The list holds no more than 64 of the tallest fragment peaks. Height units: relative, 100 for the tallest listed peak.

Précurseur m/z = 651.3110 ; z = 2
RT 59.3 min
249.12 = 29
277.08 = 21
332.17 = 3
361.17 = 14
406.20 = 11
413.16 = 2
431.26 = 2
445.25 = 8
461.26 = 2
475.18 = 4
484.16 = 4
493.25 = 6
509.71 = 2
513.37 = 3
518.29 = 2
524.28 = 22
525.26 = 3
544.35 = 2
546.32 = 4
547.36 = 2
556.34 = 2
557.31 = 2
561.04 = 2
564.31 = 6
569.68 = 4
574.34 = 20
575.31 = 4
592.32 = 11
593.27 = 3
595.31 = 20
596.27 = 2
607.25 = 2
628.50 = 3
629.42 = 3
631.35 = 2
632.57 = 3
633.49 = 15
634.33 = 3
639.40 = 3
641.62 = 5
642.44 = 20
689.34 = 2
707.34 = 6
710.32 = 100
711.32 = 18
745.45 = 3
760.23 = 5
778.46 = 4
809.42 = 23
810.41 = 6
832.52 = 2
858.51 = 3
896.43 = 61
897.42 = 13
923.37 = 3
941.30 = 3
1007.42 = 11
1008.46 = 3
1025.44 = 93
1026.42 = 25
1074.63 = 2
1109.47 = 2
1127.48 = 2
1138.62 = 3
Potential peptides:
1) YLESVDAYWR	0.99
Modified residues: none; Formula: C61H84N14O18; Monoisotopic mass: 1300.6088 Da; Bond coverage: 9 of 9; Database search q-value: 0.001; Observed mass: 1300.607 Da
Labelled peaks:
361.17	y2
524.28	y3
595.31	y4
710.32	y5
809.42	y6
896.43	y7
1025.44	y8
513.37	y8^2
1138.62	y9
277.08	b2
406.20	b3
493.25	b4
592.32	b5
707.34	b6
778.46	b7
941.30	b8
1127.48	b9
1007.42	y8-18
475.18	b4-18
574.34	b5-18
689.34	b6-18
923.37	b8-18
1109.47	b9-18
249.12	a2
564.31	a5
642.44	parent-18^2
525.26	y3 iso1
575.31	b5-18 iso1
593.27	b5 iso1
596.27	y4 iso1
711.32	y5 iso1
810.41	y6 iso1
897.42	y7 iso1
1026.42	y8 iso1

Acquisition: Protease: trypsin. The instrument was LTQ Orbitrap Velos, and the fragmentation method was CID. The fragment scans are low resolution (about ±0.5 m/z).